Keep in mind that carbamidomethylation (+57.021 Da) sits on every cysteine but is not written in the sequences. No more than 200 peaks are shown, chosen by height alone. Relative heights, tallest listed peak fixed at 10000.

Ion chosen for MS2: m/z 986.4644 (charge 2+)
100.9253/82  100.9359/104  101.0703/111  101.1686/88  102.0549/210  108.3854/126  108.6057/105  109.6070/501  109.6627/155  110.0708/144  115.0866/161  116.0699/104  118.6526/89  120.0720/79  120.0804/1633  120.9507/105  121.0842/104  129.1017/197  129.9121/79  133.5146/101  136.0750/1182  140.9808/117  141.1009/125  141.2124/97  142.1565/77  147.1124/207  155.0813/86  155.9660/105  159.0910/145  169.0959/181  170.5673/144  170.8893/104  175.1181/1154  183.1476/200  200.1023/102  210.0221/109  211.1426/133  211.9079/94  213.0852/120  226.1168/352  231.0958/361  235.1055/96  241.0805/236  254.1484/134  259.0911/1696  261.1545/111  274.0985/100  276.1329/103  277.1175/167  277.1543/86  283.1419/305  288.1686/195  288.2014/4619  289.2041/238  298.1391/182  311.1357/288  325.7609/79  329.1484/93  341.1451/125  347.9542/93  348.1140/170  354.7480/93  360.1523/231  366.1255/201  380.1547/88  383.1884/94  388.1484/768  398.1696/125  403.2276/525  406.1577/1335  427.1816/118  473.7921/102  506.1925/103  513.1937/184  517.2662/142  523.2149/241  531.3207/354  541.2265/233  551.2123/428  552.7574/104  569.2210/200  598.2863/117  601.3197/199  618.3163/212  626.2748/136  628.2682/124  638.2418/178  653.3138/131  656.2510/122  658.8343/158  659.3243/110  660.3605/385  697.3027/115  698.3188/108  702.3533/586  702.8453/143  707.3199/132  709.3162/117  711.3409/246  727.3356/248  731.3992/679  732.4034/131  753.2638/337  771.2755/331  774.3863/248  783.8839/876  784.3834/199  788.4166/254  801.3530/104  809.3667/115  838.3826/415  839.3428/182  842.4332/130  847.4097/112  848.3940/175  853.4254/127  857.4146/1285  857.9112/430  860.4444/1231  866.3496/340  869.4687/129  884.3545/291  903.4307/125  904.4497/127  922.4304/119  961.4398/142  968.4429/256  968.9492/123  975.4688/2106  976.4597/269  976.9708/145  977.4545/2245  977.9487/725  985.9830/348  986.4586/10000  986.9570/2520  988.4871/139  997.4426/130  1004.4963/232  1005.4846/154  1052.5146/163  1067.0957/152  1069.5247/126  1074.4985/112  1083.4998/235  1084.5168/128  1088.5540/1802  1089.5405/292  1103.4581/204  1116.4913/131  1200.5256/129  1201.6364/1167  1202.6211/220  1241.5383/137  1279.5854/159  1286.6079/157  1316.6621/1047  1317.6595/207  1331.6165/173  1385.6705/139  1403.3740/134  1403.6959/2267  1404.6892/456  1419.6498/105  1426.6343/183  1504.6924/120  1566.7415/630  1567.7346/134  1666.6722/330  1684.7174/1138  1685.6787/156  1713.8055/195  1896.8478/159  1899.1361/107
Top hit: EEFYSDLLDEAEKDIR, firm
Calculated monoisotopic mass: 1970.9109 Da
Backbone bonds with an ion: 14 of 15
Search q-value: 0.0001
Protein: Cobalamin-independent methionine synthase MetE C-terminal/archaeal domain-containing protein (MARPO_0028s0065, A0A2R6X9I8)
Residues: 161-176
Neutral mass: 1970.914 Da
Residues the ladder does not order: none
Marked peaks:
a1 102.0549
Imm-F 120.0804
Imm-F iso1 121.0842
Imm-Y 136.0750
y1 175.1181
a2 231.0958
b2-H2O 241.0805
b2 259.0911
internal-EF 277.1175
internal-FY-CO 283.1419
y2 288.2014
y2 iso1 289.2041
internal-FY 311.1357
internal-YSD 366.1255
b3-H2O 388.1484
internal-FYS 398.1696
y3 403.2276
b3 406.1577
internal-FYSD 513.1937
y4 531.3207
a4 541.2265
b4-H2O 551.2123
b4 569.2210
y10^2 601.3197
b5-H2O 638.2418
b5 656.2510
y11^2 658.8343
y5 660.3605
y12^2 702.3533
y6 731.3992
y6 iso1 732.4034
b6-H2O 753.2638
b6 771.2755
y13^2 783.8839
y13^2 iso1 784.3834
y7-H2O 842.4332
y14^2 857.4146
y14^2 iso1 857.9112
y7 860.4444
b7-H2O 866.3496
b7 884.3545
y8 975.4688
parent-H2O^2 977.4545
parent-H2O^2 iso1 977.9487
parent^2 986.4586
parent^2 iso1 986.9570
b8 997.4426
y9 1088.5540
y10 1201.6364
y11 1316.6621
y11 iso1 1317.6595
y12-H2O 1385.6705
y12 1403.6959
y12 iso1 1404.6892
y13 1566.7415
y13 iso1 1567.7346
b14 1684.7174
y14 1713.8055

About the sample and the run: Source organism: Marchantia polymorpha. Sample conditions: run type: fraction series; material: thallus with rhizoids; pooled conditions: Tak-1, Tak-2, Mpfer-1, Mpmri-1; extract: strong cation exchange fractionation; fraction: SCX fraction 7. The sample was digested using trypsin. Instrument: Q Exactive Plus; fragmentation: HCD.